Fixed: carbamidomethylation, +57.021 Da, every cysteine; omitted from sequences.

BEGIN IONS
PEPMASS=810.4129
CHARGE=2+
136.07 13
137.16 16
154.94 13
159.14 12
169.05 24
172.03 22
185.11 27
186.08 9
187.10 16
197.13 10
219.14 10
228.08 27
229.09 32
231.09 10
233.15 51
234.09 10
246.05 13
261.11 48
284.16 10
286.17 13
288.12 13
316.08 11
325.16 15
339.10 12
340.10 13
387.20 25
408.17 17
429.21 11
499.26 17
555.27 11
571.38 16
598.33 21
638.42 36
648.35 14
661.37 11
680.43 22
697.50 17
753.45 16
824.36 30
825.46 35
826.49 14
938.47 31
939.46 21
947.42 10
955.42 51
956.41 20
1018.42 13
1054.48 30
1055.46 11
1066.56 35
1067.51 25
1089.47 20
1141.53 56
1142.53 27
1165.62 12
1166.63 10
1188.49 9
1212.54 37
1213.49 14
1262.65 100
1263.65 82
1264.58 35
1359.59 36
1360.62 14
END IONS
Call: FLFASVMADK(+8.01)DTTR(+10.01)
Certainty: 0.99
Other candidates: n/a
Mods: a heavy SILAC label on K10 and a heavy SILAC label on R14
Elemental formula: C59[13C]12H112N12[15N]6O22S
Theoretical neutral mass: 1618.8144 Da
Intensity explained: 41%
Cleavages seen: 11 of 13
Protein: Sortilin (SORT1, Q99523)
Position in protein: 312-325
Measured neutral mass: 1618.811 Da
Order not shown by the fragments: F1-L2, K10-D11
Fragment ions: y1 at 185.11; a2 at 233.15; b2 at 261.11; y2 at 286.17; y3 at 387.20; b3 at 408.17; y10^2+ at 571.38; y5 at 638.42; y12^2+ at 680.43; y6 at 753.45; y7 at 824.36; y8 at 955.42; y8 isotope at 956.41; y9 at 1054.48; y9 isotope at 1055.46; y10 at 1141.53; y10 isotope at 1142.53; y11 at 1212.54; y11 isotope at 1213.49; y12 at 1359.59; y12 isotope at 1360.62

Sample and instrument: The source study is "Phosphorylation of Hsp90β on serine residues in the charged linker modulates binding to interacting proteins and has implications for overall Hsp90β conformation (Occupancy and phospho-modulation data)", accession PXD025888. Species: Homo sapiens. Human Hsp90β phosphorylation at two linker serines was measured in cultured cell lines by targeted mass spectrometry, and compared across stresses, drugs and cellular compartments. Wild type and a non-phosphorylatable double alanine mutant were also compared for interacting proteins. The peptides were measured on Orbitrap Fusion. Expect fragment mass errors of up to 0.5 m/z.